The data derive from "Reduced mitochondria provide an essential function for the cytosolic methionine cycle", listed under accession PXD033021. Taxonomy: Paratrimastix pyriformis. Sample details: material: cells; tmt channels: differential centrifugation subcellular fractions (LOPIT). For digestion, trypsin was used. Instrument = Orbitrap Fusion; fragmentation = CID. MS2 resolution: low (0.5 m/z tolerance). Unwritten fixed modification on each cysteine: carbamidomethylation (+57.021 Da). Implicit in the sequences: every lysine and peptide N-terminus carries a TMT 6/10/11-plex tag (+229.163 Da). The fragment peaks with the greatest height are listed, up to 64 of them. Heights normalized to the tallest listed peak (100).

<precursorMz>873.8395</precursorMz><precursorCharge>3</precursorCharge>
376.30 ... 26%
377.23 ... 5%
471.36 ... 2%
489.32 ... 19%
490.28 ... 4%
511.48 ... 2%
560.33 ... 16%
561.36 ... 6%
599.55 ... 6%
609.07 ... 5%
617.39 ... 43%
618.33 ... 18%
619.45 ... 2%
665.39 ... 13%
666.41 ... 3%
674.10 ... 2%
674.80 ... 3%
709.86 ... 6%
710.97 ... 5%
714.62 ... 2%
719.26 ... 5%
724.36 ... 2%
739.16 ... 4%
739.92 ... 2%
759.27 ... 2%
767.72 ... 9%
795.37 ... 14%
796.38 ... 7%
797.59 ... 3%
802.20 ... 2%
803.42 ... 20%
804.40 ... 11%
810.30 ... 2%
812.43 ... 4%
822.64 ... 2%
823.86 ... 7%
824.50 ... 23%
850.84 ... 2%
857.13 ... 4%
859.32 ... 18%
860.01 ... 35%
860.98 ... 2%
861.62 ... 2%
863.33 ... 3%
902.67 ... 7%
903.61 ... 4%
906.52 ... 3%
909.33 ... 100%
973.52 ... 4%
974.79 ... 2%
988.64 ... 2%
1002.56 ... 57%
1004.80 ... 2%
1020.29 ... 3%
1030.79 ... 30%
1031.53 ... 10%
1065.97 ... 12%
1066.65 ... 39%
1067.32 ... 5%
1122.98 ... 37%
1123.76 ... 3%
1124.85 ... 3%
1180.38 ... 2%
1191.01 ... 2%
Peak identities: y1 376.30 | y2 489.32 | y3 560.33 | y4 617.39 | y5 803.42 | y6 902.67 | y7 973.52 | b4 724.36 | b5 795.37 | b11²⁺ 709.86 | b12²⁺ 767.72 | b14²⁺ 859.32 | b15²⁺ 909.33 | b17²⁺ 1030.79 | b18²⁺ 1065.97 | b19²⁺ 1122.98 | y2-H2O 471.36 | b10-H2O²⁺ 665.39 | y1+i 377.23 | y2+i 490.28 | y3+i 561.36 | y4+i 618.33 | b5+i 796.38 | y5+i 804.40 | y6+i 903.61
Proposed peptide: TFM[+15.9949]VAPQLTLADLAVWGALK (prob. 99%)
Modifications: oxidation on M3 | Elemental formula: C117[13C]8H201N25[15N]2O31S | Precursor mass error: +2.1 ppm | Explained intensity: 62% | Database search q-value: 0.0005 | From protein: glutamate--tRNA ligase (PAPYR_6554, A0ABQ8UM84) | Position in protein: 108-127 | Organism: Paratrimastix pyriformis | Order not fixed by the main ion series: T1-V4, P6-A11